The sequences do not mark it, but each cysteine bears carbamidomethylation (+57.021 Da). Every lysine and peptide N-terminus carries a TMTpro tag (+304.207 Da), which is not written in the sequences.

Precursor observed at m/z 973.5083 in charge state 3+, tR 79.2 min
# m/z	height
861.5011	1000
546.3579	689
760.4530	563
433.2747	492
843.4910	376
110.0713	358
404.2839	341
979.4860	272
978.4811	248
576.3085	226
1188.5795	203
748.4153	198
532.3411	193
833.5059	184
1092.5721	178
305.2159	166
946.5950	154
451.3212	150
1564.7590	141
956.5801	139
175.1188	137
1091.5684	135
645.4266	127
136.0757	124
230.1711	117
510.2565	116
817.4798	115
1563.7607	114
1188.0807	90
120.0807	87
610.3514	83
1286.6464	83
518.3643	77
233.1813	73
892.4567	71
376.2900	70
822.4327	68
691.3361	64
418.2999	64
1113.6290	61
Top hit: QIPPTVDGMLGGYGHISSIDINSSR [fairly high]
Molecular formula: C120[13C]7H205N33[15N]2O41S; Calculated mass: 2917.4928 Da; Mass error: +3.5 ppm; Explained intensity: 40%; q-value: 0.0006; From protein: N-terminal Xaa-Pro-Lys N-methyltransferase 1 (NTMT1, Q9BV86); Neutral mass: 2917.503 Da
Ions assigned:
110.0713 immonium H
136.0757 immonium Y
175.1188 y1
305.2159 tag ion
433.2747 b1
510.2565 internal PPTVD
518.3643 a2
546.3579 b2
576.3085 y5
691.3361 y6
978.4811 y9
979.4860 y9 iso1
1091.5684 y10
1092.5721 y10 iso1

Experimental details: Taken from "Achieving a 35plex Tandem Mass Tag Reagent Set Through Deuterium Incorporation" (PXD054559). Sample species: Homo sapiens. Conditions of this sample: material: cells. Digestion enzyme: trypsin. The fragments were produced by HCD.